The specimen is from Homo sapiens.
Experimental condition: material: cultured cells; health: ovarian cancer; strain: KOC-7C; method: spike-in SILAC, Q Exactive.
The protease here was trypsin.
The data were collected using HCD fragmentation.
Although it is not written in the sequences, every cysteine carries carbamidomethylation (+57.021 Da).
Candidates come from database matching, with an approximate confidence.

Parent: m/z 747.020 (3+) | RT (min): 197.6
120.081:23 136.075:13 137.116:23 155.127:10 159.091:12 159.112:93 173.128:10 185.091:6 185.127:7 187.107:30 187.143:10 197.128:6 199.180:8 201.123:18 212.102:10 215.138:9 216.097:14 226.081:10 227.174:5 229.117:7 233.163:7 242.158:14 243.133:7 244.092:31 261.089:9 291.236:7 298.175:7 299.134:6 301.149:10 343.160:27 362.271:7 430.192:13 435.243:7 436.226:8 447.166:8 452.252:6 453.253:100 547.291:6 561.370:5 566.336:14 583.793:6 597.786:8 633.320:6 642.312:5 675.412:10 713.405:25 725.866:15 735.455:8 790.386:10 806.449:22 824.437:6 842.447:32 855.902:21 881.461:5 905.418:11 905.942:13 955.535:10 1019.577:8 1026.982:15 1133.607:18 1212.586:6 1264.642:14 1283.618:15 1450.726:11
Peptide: SVNEVMEWMNNVM[+15.9949]NAQAKK
Probability correct: 45%
Other possibilities: SVNEVMEWM[+15.9949]NNVMNAQAKK (confidence 40%); anything else (confidence 15%)
Localization is not certain.
Source protein: Heat shock protein 105 kDa (HSPH1, Q92598); Position in protein: 754-772; Species: Homo sapiens
What each peak is (first sequence): 453.25: y8²⁺, 159.11: a2, 187.11: b2, 343.16: int(VNE), 855.90: y14²⁺, 1026.98: y17²⁺, 430.19: b4, 159.09: imm. W, 905.42: y15²⁺, 301.15: b3, 790.39: y13²⁺, 955.54: y9-CH4SO